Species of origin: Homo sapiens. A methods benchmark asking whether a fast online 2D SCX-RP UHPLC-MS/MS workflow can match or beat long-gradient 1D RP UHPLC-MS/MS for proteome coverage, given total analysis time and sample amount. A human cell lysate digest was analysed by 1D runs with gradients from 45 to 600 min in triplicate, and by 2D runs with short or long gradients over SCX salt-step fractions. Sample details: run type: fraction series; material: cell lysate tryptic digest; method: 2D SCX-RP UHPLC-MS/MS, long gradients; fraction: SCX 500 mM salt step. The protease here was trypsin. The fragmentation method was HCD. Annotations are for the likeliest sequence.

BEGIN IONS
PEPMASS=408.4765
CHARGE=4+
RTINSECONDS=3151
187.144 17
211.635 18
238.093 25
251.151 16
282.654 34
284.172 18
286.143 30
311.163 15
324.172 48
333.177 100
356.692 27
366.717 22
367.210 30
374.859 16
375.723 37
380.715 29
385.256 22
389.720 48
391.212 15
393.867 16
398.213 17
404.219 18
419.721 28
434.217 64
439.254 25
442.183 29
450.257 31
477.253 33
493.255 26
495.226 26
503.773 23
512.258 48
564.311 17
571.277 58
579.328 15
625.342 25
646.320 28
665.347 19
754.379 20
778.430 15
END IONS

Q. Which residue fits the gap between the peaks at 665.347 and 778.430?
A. The gap equals 113.083 and corresponds to leucine or isoleucine (L/I), which has a residue mass of 113.084.

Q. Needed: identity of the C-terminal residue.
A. Lysine (K).

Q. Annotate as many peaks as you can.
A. 284.172 y2+ +HK, 398.213 y3+ +N, 512.258 y4+ +N, 625.342 y5+ +I, 754.379 y6+ +E, 450.257 b3+ +[Carbamyl]-RLH, 282.654 b4++ +N, 665.347 b5+ +T, 333.177 b5++, 778.430 b6+ +I, 389.720 b6++, 439.254 b7++ +V, 503.773 b8++ +E, 495.226 y4-NH3+, 324.172 b5-H2O++, 380.715 b6-H2O++, 404.219 precursor-NH3++++, 251.151 int. LH

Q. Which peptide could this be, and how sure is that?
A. [Carbamyl]-RLHNTIVEINNHK
Match confidence: 0.99

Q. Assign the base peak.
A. The annotation at m/z 333.177 is b5++, which stands for the first 5 residues (RLHNT), charge 2+.

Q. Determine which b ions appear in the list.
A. b3, b4, b5, b6, b7 and b8.

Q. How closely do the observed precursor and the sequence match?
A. +4.3 ppm, based on a calculated m/z of 408.4748.